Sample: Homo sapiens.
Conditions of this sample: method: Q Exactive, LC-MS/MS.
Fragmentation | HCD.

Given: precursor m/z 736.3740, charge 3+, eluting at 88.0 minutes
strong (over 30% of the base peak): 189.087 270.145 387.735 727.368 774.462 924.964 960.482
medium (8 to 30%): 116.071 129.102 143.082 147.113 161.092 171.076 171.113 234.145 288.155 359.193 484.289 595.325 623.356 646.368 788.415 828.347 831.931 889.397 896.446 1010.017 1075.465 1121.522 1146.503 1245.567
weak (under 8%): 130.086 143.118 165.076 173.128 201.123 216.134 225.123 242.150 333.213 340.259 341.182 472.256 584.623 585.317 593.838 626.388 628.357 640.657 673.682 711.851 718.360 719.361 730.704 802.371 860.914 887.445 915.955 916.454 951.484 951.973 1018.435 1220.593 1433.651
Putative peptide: STVAGESGSADTVRDPRGFAVK [strong, 90%]
Mods: none
Molecular formula: C92H151N29O34
Monoisotopic mass: 2206.0978 Da
Precursor mass error: +1.1 ppm
Share of listed intensity explained: 65%
Cleavages seen: 9 of 21
Protein: Catalase (CAT, P04040)
Protein's organism: Homo sapiens
Measured neutral mass: 2206.100 Da
Order taken from the database: S1-T2, G8-D11, T12-D15, P16-V21
Fragment matches: 774.462 = y7; 960.482 = y19²⁺; 924.964 = y18²⁺; 270.145 = b3-H2O; 387.735 = y7²⁺; 189.087 = b2; 288.155 = b3; 831.931 = y16²⁺; 1010.017 = y20²⁺; 171.076 = b2-H2O; 896.446 = y17²⁺; 147.113 = y1; 161.092 = a2; 788.415 = y15²⁺; 129.102 = y1-H2O; 623.356 = y11²⁺; 171.113 = internal VA; 359.193 = b4; 130.086 = y1-NH3; 951.973 = y19-NH3²⁺; 143.118 = internal VA-CO; 1433.651 = b15; 173.128 = internal TV-CO; 916.454 = y18-NH3²⁺; 201.123 = internal TV; 673.682 = y20³⁺; 628.357 = internal PRGFAV; 341.182 = b4-H2O; 887.445 = y17-H2O²⁺; 951.484 = y19-H2O²⁺; 730.704 = p-NH3³⁺; 915.955 = y18-H2O²⁺; 640.657 = y19³⁺